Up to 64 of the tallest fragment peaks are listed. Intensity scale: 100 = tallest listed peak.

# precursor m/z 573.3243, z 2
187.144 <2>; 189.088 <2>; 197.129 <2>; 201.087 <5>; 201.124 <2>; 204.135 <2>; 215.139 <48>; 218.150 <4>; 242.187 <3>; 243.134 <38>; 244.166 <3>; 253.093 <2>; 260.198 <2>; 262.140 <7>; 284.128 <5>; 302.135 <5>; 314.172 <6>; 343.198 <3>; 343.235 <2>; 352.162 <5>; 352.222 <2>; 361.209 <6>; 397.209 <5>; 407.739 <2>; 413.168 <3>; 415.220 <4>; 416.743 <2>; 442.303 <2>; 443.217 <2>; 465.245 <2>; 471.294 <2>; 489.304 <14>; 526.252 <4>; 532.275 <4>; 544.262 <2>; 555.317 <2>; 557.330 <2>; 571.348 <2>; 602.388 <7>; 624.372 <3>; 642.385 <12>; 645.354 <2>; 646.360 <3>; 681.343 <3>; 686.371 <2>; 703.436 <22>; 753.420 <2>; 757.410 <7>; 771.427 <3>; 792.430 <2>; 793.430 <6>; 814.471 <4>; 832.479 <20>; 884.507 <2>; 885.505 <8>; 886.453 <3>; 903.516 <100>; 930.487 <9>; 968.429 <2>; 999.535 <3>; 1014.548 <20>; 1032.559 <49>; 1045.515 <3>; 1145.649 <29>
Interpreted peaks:
262.140 y2 +DK
361.209 y3 +V
489.304 y4 +K
602.388 y5 +I
703.436 y6 +T
352.222 y6++
832.479 y7 +E
416.743 y7++
903.516 y8 +A
1032.559 y9 +E
243.134 b2 +IE
314.172 b3 +A
443.217 b4 +E
544.262 b5 +T
884.507 b8 +IKV
999.535 b9 +D
343.198 y3-H2O
471.294 y4-H2O
814.471 y7-H2O
407.739 y7-H2O++
885.505 y8-H2O
1014.548 y9-H2O
526.252 b5-H2O
215.139 a2
415.220 a4
1145.649 precursor
201.087 EA internal
242.187 IK internal
302.135 AET internal
343.235 TIK internal
442.303 TIKV internal
Ranking:
#1 IEAETIKVDK - 0.99
Mods: none; Chemical formula: C50H88N12O18; Explained intensity: 79%; Bonds covered: 9 of 9; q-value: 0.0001; Taxon: Saccharomyces cerevisiae; Observed mass: 1144.634 Da; Residues whose order the peaks leave open: none

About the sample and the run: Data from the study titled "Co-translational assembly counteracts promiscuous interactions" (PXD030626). The biological material was derived from Saccharomyces cerevisiae. The peptides come from proteins digested with trypsin. MS/MS acquired on Orbitrap Fusion Lumos. Note that fragments of known charge are reported as if singly charged.